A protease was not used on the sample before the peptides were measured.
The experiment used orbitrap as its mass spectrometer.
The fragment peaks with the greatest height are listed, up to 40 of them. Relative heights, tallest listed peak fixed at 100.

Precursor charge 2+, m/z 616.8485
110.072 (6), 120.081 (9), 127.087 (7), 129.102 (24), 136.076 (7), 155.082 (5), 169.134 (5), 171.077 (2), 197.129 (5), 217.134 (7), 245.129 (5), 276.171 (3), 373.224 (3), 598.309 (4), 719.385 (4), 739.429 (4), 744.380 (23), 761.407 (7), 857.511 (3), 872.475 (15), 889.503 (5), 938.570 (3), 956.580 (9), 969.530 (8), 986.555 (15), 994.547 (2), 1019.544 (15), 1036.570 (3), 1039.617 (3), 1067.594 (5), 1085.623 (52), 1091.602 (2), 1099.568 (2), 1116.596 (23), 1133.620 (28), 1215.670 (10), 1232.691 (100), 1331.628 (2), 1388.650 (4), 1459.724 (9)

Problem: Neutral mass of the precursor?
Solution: Computed: 1231.682 Da. Method: (m/z − 1.00728) × 2.

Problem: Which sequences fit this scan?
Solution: {"VPFKPRGREF": 0.99}

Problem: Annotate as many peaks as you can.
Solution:
precursor 1232.691
y9 1133.620
y6-NH3 744.380
y9-NH3 1116.596
y7-NH3 872.475
y8-NH3 1019.544
imm(F) 120.081
y6 761.407
b2 197.129
a2 169.134
y7 889.503
int PFK 373.224
b8 938.570
y8 1036.570
b5-H2O++ 276.171

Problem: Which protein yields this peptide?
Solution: General transcription factor II-I (GTF2I, P78347), residues 712 to 721.

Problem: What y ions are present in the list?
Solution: y6, y7, y8 and y9.

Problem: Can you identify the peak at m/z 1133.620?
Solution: The peak at m/z 1133.620 is assigned to y9, which represents the last 9 residues (PFKPRGREF), charge 1+.